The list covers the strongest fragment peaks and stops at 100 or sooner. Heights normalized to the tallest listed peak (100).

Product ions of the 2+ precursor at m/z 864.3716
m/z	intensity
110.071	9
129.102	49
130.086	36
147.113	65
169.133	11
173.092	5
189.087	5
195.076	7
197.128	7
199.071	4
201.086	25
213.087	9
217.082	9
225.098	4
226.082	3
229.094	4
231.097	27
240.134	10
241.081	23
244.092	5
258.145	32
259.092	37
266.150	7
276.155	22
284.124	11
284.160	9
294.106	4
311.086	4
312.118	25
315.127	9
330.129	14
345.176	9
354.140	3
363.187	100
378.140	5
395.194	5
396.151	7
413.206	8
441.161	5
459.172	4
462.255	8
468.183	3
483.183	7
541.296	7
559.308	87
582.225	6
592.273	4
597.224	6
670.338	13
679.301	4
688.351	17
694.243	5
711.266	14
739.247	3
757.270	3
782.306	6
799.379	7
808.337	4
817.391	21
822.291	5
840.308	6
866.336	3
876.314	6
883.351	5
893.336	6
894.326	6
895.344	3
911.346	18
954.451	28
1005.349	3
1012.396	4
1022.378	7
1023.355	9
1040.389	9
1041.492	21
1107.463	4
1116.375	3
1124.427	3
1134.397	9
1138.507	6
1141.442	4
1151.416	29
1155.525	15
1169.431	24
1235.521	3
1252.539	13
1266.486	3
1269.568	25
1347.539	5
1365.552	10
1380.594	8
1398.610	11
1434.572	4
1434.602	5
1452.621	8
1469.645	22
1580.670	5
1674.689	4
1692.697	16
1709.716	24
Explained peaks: 147.113 y1; 276.155 y2; 363.187 y3; 462.255 y4; 559.308 y5; 688.351 y6; 817.391 y7; 954.451 y8; 1041.492 y9; 1155.525 y10; 1269.568 y11; 1398.610 y12; 1469.645 y13; 259.092 b2; 330.129 b3; 459.172 b4; 911.346 b8; 1040.389 b9; 1169.431 b10; 1266.486 b11; 1365.552 b12; 129.102 y1-H2O; 130.086 y1-NH3; 258.145 y2-H2O; 345.176 y3-H2O; 541.296 y5-H2O; 670.338 y6-H2O; 799.379 y7-H2O; 1138.507 y10-NH3; 1252.539 y11-NH3; 1380.594 y12-H2O; 1452.621 y13-NH3; 1580.670 y14-H2O; 241.081 b2-H2O; 312.118 b3-H2O; 441.161 b4-H2O; 893.336 b8-H2O; 894.326 b8-NH3; 1022.378 b9-H2O; 1023.355 b9-NH3; 1151.416 b10-H2O; 1347.539 b12-H2O; 1434.572 b13-H2O; 782.306 b14-H2O++; 231.097 a2; 883.351 a8; 1012.396 a9; 1141.442 a10; 169.133 internal PV-CO; 173.092 internal EA-CO; 189.087 internal SE-CO; 197.128 internal PV; 199.071 internal SE-H2O; 201.086 internal EA; 217.082 internal SE; 225.098 internal SH; 226.082 internal EN-H2O; 229.094 internal NN; 244.092 internal EN; 266.150 internal PVS-H2O; 284.160 internal PVS; 315.127 internal AEN; 354.140 internal SHE; 378.140 internal HEE-H2O; 396.151 internal HEE; 468.183 internal NSHE; 483.183 internal SHEE; 110.071 H immonium
Plausible peptides:
  EEAENNSHEEPVSEK | secure, 99%
Mods: none | Precursor mass error: +0.3 ppm | Cleavages seen: 13 of 14 | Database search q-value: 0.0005 | Protein's organism: Spodoptera frugiperda | Residues whose order the peaks leave open: none

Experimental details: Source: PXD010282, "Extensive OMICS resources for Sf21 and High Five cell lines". Species in the dataset: Spodoptera frugiperda and Trichoplusia ni. Sample details: strain: Sf21; material: cells; extract: tryptic peptides, high pH reversed-phase prefractionated; method: MaxQuant Andromeda peak list, HCD FTMS. Digest: trypsin. The software merged each recognised isotope cluster into one peak at charge 1.